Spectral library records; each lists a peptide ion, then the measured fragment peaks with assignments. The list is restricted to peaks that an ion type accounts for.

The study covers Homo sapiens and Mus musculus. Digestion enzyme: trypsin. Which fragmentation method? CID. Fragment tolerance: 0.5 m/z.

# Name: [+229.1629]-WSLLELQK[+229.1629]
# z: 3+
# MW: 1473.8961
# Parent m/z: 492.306
|Peak m/z|height|Ion|
|:---|:---|:---|
|376.51|1000|y1|
|858.50|980|b5|
|504.34|644|y2|
|429.76|490|b5^2|
|729.51|298|b4|
|309.11|188|y3^2 or b3^2|
|373.87|143|y4^2|
|550.31|120|b7^2|
|617.36|120|y3|
|475.26|115|a2|
|616.16|85|b3|
|505.39|64|y2 13C|
|503.49|61|b2|
|971.47|53|b6|
|416.35|20|b1|
$$$$
Reliability: 99%

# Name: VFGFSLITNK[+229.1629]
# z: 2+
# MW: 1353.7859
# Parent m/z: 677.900
|Peak m/z|height|Ion|
|:---|:---|:---|
|591.34|1000|y3|
|704.45|717|y4|
|490.26|477|y2|
|764.34|423|b7|
|669.07|345|parent-H2O^2|
|651.25|270|b6|
|904.47|213|y6|
|746.46|171|b7-H2O|
|633.36|164|b6-H2O|
|376.28|155|y1|
|817.53|84|y5|
|592.30|83|y3 13C|
|865.32|77|b8|
|1108.63|71|y8|
|979.56|67|b9|
|736.45|57|a7|
|628.51|51|y9^2|
|554.75|50|y8^2|
|765.41|49|b7 13C|
|451.24|45|b4|
$$$$
Reliability: 99%

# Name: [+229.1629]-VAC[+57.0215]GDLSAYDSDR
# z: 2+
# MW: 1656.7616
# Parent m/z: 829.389
|Peak m/z|height|Ion|
|:---|:---|:---|
|926.37|1000|y8|
|732.21|900|b5|
|927.31|653|y8 13C|
|377.29|626|y3|
|820.83|470|parent-H2O^2|
|400.33|211|b2|
|329.36|210|b1|
|1329.73|172|y12|
|726.23|165|y6|
|378.25|149|y3 13C|
|985.51|148|b8-H2O|
|1166.78|140|b9|
|1483.87|130|b12|
|560.34|122|b3|
|301.41|115|a1|
|845.39|106|b6|
|742.68|85|b12^2|
$$$$
Reliability: 99%

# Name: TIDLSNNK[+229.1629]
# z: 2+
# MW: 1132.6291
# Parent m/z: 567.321
|Peak m/z|height|Ion|
|:---|:---|:---|
|691.39|1000|y4|
|460.22|636|y6^2|
|919.49|625|y6|
|604.30|525|y3|
|330.14|445|b3|
|558.27|429|parent-H2O^2|
|443.21|409|b4|
|376.29|393|y1|
|490.28|324|y2|
|804.48|272|y5|
|187.20|255|a2|
|512.29|162|b5-H2O|
|215.24|148|b2|
|530.20|139|b5|
|673.41|112|y4-H2O|
|425.18|109|b4-H2O|
|346.26|88|y4^2|
|626.30|68|b6-H2O|
|758.22|67|b7|
|692.35|65|y4 13C|
|920.32|61|y6 13C|
|312.24|61|b3-H2O|
|377.44|60|y1 13C|
$$$$
Reliability: 99%